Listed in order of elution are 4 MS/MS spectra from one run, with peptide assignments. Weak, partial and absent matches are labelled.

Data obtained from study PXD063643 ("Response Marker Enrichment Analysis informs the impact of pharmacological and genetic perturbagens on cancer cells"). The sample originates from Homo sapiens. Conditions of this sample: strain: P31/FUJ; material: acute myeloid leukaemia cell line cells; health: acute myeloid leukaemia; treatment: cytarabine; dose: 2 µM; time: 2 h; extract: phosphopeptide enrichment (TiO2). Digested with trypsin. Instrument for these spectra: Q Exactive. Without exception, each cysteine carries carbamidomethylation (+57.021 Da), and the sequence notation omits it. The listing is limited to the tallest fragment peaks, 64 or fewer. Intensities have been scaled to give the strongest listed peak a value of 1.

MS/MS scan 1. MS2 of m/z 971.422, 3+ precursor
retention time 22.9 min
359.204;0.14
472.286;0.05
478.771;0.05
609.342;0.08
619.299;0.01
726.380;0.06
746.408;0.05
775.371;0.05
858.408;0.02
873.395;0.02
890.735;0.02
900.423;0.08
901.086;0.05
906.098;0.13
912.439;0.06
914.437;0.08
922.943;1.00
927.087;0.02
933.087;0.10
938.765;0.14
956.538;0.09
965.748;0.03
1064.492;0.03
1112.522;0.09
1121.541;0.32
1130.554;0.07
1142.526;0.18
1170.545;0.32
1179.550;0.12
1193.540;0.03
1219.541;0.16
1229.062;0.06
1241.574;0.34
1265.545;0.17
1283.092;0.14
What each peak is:
y3	359.204
y4	472.286
y8 2+	478.771
y5	609.342
y10 2+	619.299
y13-H3PO4 2+	726.380
y6	746.408
y13 2+	775.371
y15 2+	900.423
p-H3PO4 3+	938.765
y8	956.538
p-NH3 3+	965.748
y21-H3PO4 2+	1130.554
y20-NH3 2+	1142.526
y21-H2O 2+	1170.545
y21 2+	1179.550
y22 2+	1229.062
b14-H3PO4	1265.545
Rank 1: S[+79.9663]GSGSVGNGSSRYSPSQNS[+79.9663]PIHHIPSR
ID confidence: long shot
Other contenders: SGS[+79.9663]GSVGNGSSRYSPSQNS[+79.9663]PIHHIPSR, long shot; SGSGS[+79.9663]VGNGSSRYSPSQNS[+79.9663]PIHHIPSR, long shot; SGSGSVGNGSSRYS[+79.9663]PSQNS[+79.9663]PIHHIPSR, long shot
Positional isomers that this scan does not fully resolve.

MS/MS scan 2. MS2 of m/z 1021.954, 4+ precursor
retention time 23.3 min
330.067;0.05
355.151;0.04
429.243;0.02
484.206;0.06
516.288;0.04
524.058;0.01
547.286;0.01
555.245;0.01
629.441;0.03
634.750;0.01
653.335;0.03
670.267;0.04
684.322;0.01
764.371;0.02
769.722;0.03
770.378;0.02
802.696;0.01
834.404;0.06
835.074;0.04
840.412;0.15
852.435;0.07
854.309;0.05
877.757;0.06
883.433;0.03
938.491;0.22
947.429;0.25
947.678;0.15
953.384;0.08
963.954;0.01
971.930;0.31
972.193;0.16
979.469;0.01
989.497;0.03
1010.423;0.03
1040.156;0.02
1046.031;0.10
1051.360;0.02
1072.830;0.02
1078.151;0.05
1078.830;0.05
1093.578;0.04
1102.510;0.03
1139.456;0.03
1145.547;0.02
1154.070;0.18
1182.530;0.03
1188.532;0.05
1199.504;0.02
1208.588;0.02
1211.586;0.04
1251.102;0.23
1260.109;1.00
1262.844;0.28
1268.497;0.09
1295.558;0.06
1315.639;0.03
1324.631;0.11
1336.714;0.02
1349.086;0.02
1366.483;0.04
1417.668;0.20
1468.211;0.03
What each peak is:
y4	429.243
internal PQEE	484.206
y5	516.288
y11 2+	547.286
internal PQEEA	555.245
y6	653.335
internal PQEEAD	670.267
b6	684.322
y7-NH3	764.371
y22 3+	769.722
y24 3+	840.412
y8	852.435
y25 3+	883.433
y18 2+	938.491
y36 4+	971.930
y20 2+	1046.031
y11	1093.578
y22-NH3 2+	1145.547
y22 2+	1154.070
y12	1208.588
y23 2+	1211.586
y24-H2O 2+	1251.102
y24 2+	1260.109
y36 3+	1295.558
y25-H2O 2+	1315.639
y25 2+	1324.631
y13	1336.714
y27 2+	1417.668
Rank 1: VTPQEEADS[+79.9663]DVGEEPDSENTPQKADKDAGLAQHSGPQK
ID confidence: likely
Other contenders: VT[+79.9663]PQEEADSDVGEEPDSENTPQKADKDAGLAQHSGPQK, long shot
Positional isomers that this scan does not fully resolve.

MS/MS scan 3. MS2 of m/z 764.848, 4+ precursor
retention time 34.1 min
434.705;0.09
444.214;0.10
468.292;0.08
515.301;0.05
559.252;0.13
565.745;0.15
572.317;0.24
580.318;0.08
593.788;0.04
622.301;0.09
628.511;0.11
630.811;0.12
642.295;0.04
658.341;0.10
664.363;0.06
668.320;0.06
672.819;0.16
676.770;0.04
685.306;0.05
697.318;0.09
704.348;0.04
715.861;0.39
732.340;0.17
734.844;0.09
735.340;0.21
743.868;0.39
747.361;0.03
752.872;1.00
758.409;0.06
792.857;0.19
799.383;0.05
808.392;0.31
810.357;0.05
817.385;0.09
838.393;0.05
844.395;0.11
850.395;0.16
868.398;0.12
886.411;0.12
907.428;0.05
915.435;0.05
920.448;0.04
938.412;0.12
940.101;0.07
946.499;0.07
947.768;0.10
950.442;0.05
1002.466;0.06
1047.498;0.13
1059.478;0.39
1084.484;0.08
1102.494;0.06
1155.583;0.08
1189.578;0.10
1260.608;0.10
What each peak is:
b8-H2O 2+	434.705
y4	515.301
internal PFAQD	559.252
y5	572.317
y12-NH3 2+	622.301
y12 2+	630.811
y13 2+	704.348
y14-H2O 2+	743.868
y14 2+	752.872
y7	758.409
b7	799.383
y15-NH3 2+	808.392
b8-H2O	868.398
b8	886.411
y9	946.499
b10-H3PO4	1084.484
y11	1189.578
y12	1260.608
Rank 1: SEPVKEESS[+79.9663]ELEQPFAQDTSSVGPDRK
ID confidence: toss-up
Other contenders: SEPVKEES[+79.9663]SELEQPFAQDTSSVGPDRK, long shot
Positional isomers that this scan does not fully resolve.

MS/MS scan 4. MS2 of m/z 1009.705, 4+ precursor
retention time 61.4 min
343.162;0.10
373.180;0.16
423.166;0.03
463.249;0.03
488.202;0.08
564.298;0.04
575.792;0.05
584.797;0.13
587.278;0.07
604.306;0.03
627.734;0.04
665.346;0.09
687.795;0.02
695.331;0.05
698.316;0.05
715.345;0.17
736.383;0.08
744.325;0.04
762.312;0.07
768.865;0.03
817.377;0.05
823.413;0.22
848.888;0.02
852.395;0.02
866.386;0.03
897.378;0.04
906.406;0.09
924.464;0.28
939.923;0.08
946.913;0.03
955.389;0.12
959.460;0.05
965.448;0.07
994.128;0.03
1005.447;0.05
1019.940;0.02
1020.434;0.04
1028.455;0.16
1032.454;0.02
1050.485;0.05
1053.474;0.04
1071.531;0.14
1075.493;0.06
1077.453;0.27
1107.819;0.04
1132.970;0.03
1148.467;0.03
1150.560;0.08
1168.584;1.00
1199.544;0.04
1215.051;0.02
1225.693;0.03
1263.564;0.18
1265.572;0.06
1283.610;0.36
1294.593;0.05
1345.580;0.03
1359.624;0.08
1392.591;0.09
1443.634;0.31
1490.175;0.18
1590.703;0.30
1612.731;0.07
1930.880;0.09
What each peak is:
b3	343.162
y4	463.249
y5	564.298
y11-H2O 2+	575.792
y11 2+	584.797
b5	587.278
y6	665.346
b6-NH3	698.316
b6	715.345
y7	736.383
internal PEIFCD	762.312
y8	823.413
y15 2+	852.395
y9	924.464
b8	959.460
y17 2+	965.448
p-NH3 4+	1005.447
y10	1071.531
y28 3+	1075.493
y29 3+	1107.819
y11-H2O	1150.560
y11	1168.584
y31 3+	1199.544
b21-NH3 2+	1215.051
y12	1283.610
y13	1443.634
y27-H3PO4 2+	1490.175
y14	1590.703
y28 2+	1612.731
Rank 1: LNDPFQPFPGNDS[+79.9663]PKEKDPEIFCDPFTSATTTTNK
ID confidence: near certain